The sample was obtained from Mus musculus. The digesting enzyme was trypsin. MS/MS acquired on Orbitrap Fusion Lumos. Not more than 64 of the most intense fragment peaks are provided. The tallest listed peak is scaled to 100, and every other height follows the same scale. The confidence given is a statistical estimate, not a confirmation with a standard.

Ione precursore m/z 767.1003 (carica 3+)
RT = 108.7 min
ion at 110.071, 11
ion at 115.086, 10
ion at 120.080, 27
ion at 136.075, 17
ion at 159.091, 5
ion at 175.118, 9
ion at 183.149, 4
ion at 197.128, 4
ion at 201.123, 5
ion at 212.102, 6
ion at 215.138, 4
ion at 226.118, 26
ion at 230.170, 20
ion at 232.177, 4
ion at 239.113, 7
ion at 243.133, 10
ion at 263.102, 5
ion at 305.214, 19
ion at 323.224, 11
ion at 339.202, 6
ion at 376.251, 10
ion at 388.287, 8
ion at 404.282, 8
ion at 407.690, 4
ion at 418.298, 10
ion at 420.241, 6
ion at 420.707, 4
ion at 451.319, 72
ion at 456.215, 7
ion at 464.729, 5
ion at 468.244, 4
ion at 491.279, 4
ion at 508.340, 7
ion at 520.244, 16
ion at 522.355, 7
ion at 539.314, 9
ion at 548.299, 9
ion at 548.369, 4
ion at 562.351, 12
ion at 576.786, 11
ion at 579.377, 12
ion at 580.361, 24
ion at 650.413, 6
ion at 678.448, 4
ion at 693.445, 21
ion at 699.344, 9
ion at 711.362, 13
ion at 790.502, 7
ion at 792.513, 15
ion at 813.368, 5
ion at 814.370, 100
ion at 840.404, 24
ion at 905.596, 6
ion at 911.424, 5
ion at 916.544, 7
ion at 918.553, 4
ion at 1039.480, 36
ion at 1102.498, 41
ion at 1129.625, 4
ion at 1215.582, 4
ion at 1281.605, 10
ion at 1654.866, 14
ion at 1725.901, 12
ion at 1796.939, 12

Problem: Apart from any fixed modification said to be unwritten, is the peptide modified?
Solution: Yes, modified as follows: a TMTpro tag on the N-terminus, carbamidomethylation on C3 and a TMTpro tag on K14.

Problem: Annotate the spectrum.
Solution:
814.370 → b4
451.319 → y1
1039.480 → b6
226.118 → PQ internal
580.361 → y2
693.445 → y3
305.214 → intact tag
136.075 → immonium Y
792.513 → y4
562.351 → y2-H2O
243.133 → IE internal
1281.605 → b8
376.251 → b1
539.314 → b2
699.344 → b3
905.596 → y5
339.202 → PQI internal
911.424 → b5
468.244 → PQIE internal
215.138 → IE-CO internal

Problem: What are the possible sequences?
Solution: [TMTpro]-AYC[Carbamidomethyl]DPQIEIIVIEK[TMTpro] [99%]

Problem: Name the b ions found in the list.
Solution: b1, b2, b3, b4, b5, b6 and b8.

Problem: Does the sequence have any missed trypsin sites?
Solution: No, none.